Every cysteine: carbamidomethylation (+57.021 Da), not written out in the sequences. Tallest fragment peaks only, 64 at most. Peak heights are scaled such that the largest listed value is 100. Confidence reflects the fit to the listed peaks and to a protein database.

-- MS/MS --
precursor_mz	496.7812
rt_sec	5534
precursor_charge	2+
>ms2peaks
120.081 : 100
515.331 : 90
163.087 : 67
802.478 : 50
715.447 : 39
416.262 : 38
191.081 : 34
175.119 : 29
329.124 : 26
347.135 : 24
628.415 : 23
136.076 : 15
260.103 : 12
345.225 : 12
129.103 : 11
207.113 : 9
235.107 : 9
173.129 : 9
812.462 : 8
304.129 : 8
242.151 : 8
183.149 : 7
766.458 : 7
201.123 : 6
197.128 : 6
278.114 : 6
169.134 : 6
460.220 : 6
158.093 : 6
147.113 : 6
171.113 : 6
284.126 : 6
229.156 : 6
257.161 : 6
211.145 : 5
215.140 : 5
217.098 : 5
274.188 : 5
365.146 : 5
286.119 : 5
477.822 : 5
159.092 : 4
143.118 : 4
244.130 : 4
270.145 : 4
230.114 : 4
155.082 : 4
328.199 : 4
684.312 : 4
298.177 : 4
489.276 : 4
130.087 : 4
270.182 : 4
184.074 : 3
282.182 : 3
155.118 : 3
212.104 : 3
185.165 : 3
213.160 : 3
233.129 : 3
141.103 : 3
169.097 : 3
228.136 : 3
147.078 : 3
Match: [Carbamyl]-FSSIVAAVR (0.90)
PTMs: carbamylation on the N-terminus
Calculated mass: 991.5451 Da
Error: +2.8 ppm
Bonds covered: 8 of 8
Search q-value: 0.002
Explained peaks:
- 175.119: y1
- 274.188: y2
- 345.225: y3
- 416.262: y4
- 515.331: y5
- 628.415: y6
- 715.447: y7
- 802.478: y8
- 191.081: b1
- 278.114: b2
- 365.146: b3
- 158.093: y1-NH3
- 257.161: y2-NH3
- 328.199: y3-NH3
- 260.103: b2-H2O
- 347.135: b3-H2O
- 460.220: b4-H2O
- 163.087: a1
- 143.118: int(VA-CO)
- 171.113: int(VA)
- 173.129: int(SI-CO)
- 185.165: int(IV-CO)
- 201.123: int(SI)
- 213.160: int(IV)
- 242.151: int(VAA)
- 120.081: imm. F

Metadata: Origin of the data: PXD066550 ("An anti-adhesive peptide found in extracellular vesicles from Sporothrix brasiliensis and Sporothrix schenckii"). The sample was obtained from Sporothrix sp. Cleaved with trypsin. How were the spectra acquired? On Orbitrap Exploris 480, using HCD.